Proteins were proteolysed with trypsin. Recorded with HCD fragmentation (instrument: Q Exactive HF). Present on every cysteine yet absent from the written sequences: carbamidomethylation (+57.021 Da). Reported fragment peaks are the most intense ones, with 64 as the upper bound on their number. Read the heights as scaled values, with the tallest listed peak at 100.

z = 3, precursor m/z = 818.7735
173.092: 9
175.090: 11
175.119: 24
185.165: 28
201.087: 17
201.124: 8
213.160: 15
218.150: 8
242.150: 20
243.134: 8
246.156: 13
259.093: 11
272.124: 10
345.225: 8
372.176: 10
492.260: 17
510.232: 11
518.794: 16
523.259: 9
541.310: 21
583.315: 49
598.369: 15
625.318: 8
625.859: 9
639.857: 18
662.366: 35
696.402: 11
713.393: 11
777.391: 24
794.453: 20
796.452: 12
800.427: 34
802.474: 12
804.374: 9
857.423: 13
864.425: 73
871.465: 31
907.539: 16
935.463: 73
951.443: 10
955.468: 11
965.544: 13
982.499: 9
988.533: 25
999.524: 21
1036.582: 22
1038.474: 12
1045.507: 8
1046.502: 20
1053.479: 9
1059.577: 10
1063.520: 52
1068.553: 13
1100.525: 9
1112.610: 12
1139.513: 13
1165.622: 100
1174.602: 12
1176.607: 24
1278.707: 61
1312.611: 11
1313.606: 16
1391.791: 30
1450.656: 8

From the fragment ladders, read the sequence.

A neutral mass of 2453.299 Da follows from the precursor at m/z 818.7735 with charge 3+.

y series (read from the C-terminus; start 19.018, water plus a proton):
y1 175.119: +156.101 = R
y2 246.156: +71.037 = A
y3 345.225: +99.069 = V
y4 492.260: +147.035 = M(+15.99)
y6 662.366: +170.106 = possibly A + V, or G + L/I
y7 777.391: +115.025 = D
y8 864.425: +87.034 = S
y9 935.463: +71.038 = A
y10 1063.520: +128.057 = Q
y11 1176.607: +113.087 = L/I
Gap between the last y ion and the whole peptide (MH+): 1277.70 = a gap that this step does not resolve

b series from the N-terminal end, starting value H+ (1.007):
b2 201.087: +200.080 = possibly A + E
b3 272.124: +71.037 = A
b5 541.310: +269.186 = possibly L/I + R
b ion 794.453: +253.143 = possibly P + R
b ion 907.539: +113.086 = L/I
b ion 1036.582: +129.043 = E
b ion 1165.622: +129.040 = E
b ion 1278.707: +113.085 = L/I
b ion 1391.791: +113.084 = L/I

That gives [200.080 Da]A[269.186 Da][253.143 Da]LEELLQASD[170.106 Da]M[+15.9949]VAR; these steps do not settle the rest. Leu and Ile weigh the same, so both are written L.

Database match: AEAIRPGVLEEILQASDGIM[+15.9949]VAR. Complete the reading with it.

The gap of 200.080 is AE, calculated 200.080.
The gap of 269.186 is IR, calculated 269.185.
The gap of 253.143 is PGV, calculated 253.143.
The gap of 170.106 is GI, calculated 170.106.
The whole peptide comes to 2453.295 Da, against 2453.299 measured.

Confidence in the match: secure
Peak identities: 173.092 is a2, 175.119 is y1, 185.165 is internal VL-CO, 201.087 is b2, 213.160 is internal VL, 242.150 is internal LQ, 243.134 is internal LE, 246.156 is y2, 259.093 is internal EE, 272.124 is b3, 345.225 is y3, 372.176 is internal LEE, 492.260 is y4, 518.794 is b10++, 523.259 is y10-H2O++, 541.310 is b5, 583.315 is b11++, 598.369 is y6-CH4SO, 625.318 is internal PGVLEE, 639.857 is b12++, 662.366 is y6, 696.402 is b13++, 713.393 is y7-CH4SO, 777.391 is y7, 794.453 is b8, 800.427 is y8-CH4SO, 864.425 is y8, 871.465 is y16-H2O++, 907.539 is b9, 935.463 is y9, 999.524 is y10-CH4SO, 1036.582 is b10, 1045.507 is y10-H2O, 1046.502 is y10-NH3, 1063.520 is y10, 1112.610 is y11-CH4SO, 1165.622 is b11, 1176.607 is y11, 1278.707 is b12, 1391.791 is b13
Further peaks fit a co-eluting peptide: HYLQFSDFTPDEYEYLLDR, 3+, precursor 817.71. Ions: 1038.474 is b8, 1100.525 is y8, 1139.513 is b9, 1312.611 is y10